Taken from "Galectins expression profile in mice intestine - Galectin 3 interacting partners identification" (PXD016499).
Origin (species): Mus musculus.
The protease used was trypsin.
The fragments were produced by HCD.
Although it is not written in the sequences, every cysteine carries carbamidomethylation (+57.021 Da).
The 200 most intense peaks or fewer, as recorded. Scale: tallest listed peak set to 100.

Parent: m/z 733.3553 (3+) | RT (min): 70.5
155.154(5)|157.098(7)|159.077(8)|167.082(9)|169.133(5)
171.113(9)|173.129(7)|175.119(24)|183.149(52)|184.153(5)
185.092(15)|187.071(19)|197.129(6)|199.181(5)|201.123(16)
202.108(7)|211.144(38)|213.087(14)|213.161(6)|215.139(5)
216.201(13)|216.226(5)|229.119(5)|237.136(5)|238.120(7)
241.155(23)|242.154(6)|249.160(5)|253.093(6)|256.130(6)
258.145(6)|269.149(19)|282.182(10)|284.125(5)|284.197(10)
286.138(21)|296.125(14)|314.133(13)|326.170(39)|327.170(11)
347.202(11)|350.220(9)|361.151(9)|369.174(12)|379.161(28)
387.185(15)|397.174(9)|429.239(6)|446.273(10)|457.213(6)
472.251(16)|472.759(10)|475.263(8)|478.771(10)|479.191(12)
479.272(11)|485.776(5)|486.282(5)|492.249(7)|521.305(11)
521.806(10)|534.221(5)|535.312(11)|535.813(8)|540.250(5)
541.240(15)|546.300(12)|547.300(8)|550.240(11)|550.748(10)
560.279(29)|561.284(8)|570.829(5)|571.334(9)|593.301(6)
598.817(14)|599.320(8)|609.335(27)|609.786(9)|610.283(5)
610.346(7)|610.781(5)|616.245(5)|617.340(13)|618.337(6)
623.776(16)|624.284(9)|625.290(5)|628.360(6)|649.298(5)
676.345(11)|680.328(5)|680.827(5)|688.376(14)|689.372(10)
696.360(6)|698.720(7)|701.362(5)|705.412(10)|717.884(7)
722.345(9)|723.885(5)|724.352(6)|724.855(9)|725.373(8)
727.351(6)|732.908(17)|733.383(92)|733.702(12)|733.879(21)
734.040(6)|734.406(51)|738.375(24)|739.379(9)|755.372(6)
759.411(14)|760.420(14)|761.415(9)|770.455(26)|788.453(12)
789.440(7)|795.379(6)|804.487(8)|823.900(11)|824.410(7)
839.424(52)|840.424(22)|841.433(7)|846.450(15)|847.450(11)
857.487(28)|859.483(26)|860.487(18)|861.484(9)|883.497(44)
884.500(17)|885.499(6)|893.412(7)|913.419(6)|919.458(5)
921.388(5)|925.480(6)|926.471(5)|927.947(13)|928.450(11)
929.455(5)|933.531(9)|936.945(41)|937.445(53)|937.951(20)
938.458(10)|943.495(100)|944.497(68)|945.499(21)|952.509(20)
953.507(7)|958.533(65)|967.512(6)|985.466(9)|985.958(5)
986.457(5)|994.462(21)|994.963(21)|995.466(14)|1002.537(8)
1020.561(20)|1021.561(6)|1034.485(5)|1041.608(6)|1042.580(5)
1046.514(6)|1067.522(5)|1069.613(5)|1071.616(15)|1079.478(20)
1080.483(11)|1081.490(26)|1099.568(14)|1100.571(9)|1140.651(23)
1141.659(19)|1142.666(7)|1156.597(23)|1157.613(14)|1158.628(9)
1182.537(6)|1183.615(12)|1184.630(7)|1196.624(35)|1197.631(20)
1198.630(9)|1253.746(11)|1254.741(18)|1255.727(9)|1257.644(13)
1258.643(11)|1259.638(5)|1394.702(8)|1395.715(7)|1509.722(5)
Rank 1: (+26.02)-IADPEHDHTGFLTEYVATR
Match confidence: fairly high
Modified residues: an acetaldehyde adduct on the N-terminus | Monoisotopic mass: 2197.0440 Da | Share of listed intensity explained: 28% | Cleavages seen: 15 of 18 | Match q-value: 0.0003 | Organism: Mus musculus | Measured neutral mass: 2197.044 Da | Order taken from the database: I1-A2, P4-E5, A17-T18
Ions assigned: 175.119 (y(1)), 183.149 (a(2)), 184.153 (a(2) M+1), 211.144 (b(2)), 284.125 (ADP internal), 326.170 (b(3)), 327.170 (b(3) M+1), 347.202 (y(3)), 446.273 (y(4)), 479.191 (DPEH internal), 541.240 (b(10)-H2O²⁺), 550.240 (b(10)²⁺), 609.335 (y(5)), 616.245 (PEHDH internal), 623.776 (b(11)²⁺), 727.351 (prec-H2O³⁺), 738.375 (y(6)), 739.379 (y(6) M+1), 755.372 (y(13)²⁺), 823.900 (y(14)²⁺), 839.424 (y(7)), 840.424 (y(7) M+1), 841.433 (y(7) M+2), 927.947 (y(16)-H2O²⁺), 928.450 (y(16)-H2O²⁺ M+1), 936.945 (y(16)²⁺), 937.445 (y(16)²⁺ M+1), 937.951 (y(16)²⁺ M+2), 938.458 (y(16)²⁺ M+3), 952.509 (y(8)), 953.507 (y(8) M+1), 994.462 (y(17)²⁺), 994.963 (y(17)²⁺ M+1), 995.466 (y(17)²⁺ M+2), 1099.568 (y(9)), 1100.571 (y(9) M+1), 1156.597 (y(10)), 1257.644 (y(11)), 1258.643 (y(11) M+1), 1259.638 (y(11) M+2), 1394.702 (y(12)), 1395.715 (y(12) M+1), 1509.722 (y(13))